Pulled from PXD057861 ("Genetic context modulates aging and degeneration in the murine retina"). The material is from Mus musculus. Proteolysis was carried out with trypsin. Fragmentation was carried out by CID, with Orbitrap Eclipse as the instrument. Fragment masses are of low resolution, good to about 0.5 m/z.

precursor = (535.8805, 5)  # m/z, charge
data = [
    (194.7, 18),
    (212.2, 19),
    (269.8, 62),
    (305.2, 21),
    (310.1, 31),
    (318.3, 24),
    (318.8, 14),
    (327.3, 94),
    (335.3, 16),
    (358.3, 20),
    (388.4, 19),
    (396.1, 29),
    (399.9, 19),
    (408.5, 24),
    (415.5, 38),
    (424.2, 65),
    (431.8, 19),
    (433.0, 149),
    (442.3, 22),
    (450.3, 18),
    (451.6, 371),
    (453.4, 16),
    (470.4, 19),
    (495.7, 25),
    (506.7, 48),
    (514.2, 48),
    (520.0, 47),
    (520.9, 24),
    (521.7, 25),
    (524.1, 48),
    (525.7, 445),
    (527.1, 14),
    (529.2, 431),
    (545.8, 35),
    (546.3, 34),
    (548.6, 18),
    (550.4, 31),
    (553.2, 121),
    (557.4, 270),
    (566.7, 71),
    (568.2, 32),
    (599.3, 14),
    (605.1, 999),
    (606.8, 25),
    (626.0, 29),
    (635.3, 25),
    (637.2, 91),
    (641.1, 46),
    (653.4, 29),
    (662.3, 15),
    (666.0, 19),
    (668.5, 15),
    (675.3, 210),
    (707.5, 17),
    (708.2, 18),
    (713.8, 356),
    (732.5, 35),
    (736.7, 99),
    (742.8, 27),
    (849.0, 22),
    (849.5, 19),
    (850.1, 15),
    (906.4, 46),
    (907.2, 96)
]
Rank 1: (tmtpro)-HLNEIDLFHC(cam)IDPNDSK(tmtpro)
Posterior probability: 90%
Modified residues: a TMTpro tag on the N-terminus, carbamidomethylation on C10 and a TMTpro tag on K17
Elemental formula: C105[13C]14H185N27[15N]4O36S
Calculated mass: 2674.3670 Da
Intensity explained: 48%
Protein match: Prostaglandin E synthase 3 (Ptges3, Q9R0Q7)
Residues: 49-65
Ion assignments: 451.6 is y1; 653.4 is y3; 327.3 is y3^2; 433.0 is y5^2; 442.3 is b1; 849.0 is b11^2; 906.4 is b12^2; 605.1 is b12^3; 637.2 is b13^3; 675.3 is b14^3; 713.8 is b15^3; 736.7 is b16-H2O^3 or b16-NH3^3